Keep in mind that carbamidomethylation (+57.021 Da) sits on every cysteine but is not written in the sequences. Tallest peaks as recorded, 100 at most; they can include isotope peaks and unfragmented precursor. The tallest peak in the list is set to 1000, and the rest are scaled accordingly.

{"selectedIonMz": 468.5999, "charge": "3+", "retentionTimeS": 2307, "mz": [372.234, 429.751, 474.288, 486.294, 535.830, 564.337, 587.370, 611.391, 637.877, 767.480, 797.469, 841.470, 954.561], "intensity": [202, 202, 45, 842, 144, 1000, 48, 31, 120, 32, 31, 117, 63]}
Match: EFGVIDRILWR - confident, 99%
Formula: C66H102N18O16
Calculated mass: 1402.7721 Da
Measured neutral mass: 1402.778 Da
Peak identities: 474.29 y(3), 587.37 y(4), 372.23 y(5)^2, 429.75 y(6)^2, 486.29 y(7)^2, 535.83 y(8)^2, 564.34 y(9)^2, 637.88 y(10)^2, 841.47 y(6)-NH3, 954.56 y(7)-NH3

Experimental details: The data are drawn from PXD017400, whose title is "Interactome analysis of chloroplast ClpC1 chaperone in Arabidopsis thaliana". Taxon: Arabidopsis thaliana. In vivo substrate trapping of the chloroplast chaperone CLPC1 in Arabidopsis thaliana. Rosette leaf extracts from plants expressing STREPII-tagged CLPC1 wild type or a Walker B trap mutant were affinity purified and analysed by gel-slice LC-MS/MS to find enriched interactors. The sample: material: rosette leaf, StrepTactin affinity eluate. Digest: trypsin. Instrument = Q Exactive.